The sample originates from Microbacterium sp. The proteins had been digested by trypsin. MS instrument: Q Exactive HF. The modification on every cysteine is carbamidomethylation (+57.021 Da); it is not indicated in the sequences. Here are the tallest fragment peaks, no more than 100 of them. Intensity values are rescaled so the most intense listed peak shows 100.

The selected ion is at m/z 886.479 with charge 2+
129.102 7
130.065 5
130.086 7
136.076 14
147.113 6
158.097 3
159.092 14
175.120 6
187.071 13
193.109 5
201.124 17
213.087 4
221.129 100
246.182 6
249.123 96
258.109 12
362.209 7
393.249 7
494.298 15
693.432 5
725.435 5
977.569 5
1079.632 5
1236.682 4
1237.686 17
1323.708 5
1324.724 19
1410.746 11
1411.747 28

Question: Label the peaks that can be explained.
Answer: 147.11: y1 | 246.18: y2 | 393.25: y3 | 494.30: y4 | 977.57: y9 | 1236.68: y12 | 1323.71: y13 | 1410.75: y14 | 249.12: b2 | 362.21: b3 | 129.10: y1-H2O | 130.09: y1-NH3 | 221.13: a2 | 187.07: int. AD | 201.12: int. IS

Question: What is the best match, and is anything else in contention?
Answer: TFISSGTTADVVVTFVK - confident

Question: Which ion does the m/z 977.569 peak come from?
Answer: mz=977.569; ion=y9; description=the last 9 residues (ADVVVTFVK), charge 1+